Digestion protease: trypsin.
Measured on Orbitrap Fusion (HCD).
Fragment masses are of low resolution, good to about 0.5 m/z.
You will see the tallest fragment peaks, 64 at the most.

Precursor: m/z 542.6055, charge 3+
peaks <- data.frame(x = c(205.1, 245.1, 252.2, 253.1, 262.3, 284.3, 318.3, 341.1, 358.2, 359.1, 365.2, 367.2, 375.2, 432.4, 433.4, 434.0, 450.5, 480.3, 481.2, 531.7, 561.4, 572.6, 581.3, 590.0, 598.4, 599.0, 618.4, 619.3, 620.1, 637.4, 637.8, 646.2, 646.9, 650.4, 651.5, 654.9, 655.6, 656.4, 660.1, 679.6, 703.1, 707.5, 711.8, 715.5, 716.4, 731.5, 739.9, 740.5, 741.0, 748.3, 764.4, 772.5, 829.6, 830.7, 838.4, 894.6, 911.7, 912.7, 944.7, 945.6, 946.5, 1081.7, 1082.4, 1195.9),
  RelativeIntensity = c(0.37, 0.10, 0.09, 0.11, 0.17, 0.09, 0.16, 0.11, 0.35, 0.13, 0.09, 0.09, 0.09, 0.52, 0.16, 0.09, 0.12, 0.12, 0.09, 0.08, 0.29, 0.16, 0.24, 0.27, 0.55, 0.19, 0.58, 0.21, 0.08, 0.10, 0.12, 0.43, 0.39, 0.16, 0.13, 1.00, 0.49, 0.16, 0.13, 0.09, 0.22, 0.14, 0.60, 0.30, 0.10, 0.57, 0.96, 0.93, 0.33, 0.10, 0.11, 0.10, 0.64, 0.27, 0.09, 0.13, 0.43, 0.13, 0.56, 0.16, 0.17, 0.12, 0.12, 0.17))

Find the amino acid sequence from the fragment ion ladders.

Precursor at m/z 542.6055 and 3+, hence neutral mass 1624.795 Da.

In the y series, reading runs from the C-terminus and begins at water plus a proton (19.018):
y2 262.3: +243.3 = possibly D + K/Q, or E + N, or G + W, or R + S (order not shown)
y3 375.2: +112.9 = L/I
y4 432.4: +57.2 = G
y5 561.4: +129.0 = E
y6 618.4: +57.0 = G
y7 715.5: +97.1 = P
y8 772.5: +57.0 = G
y9 829.6: +57.1 = G
y10 944.7: +115.1 = D
y11 1081.7: +137.0 = H
MH+ minus the last y ion: 544.1 = residues not identified by this step

b series, N-terminal residue first, counted from a proton (1.007):
b2 205.1: +204.1 = possibly C + T, or F + G, or G + M(+15.99) (order not shown)
b3 318.3: +113.2 = L/I
b ion 911.7: +593.4 = residues not identified by this step

Given the precursor mass, the b ion at 318.3 and the y ion at 1081.7 break bonds that are 226.8 apart: possibly A + R, or K/Q + V, or L/I + N (order not shown)

Result: [204.1]L[226.8]HDGGPGEGL[243.3], incomplete where a mass is shown. Mass does not tell L from I, so L stands for either.

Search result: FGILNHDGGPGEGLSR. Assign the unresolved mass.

204.1 = FG (calculated 204.090)
226.8 = LN (calculated 227.127)
243.3 = SR (calculated 243.133)
The peptide's calculated mass is 1624.796 Da.

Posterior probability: 0.99
Assigned peaks: b2 = 205.1; y2 = 262.3; b3 = 318.3; y3 = 375.2; y4 = 432.4; y4 M+1 = 433.4; y5 = 561.4; y6 = 618.4; y6 M+1 = 619.3; y13++ = 654.9; y14++ = 711.8; y7 = 715.5; y7 M+1 = 716.4; y15++ = 739.9; y8 = 772.5; y9 = 829.6; y9 M+1 = 830.7; b9 = 911.7; b9 M+1 = 912.7; y10 = 944.7; y10 M+1 = 945.6; y11 = 1081.7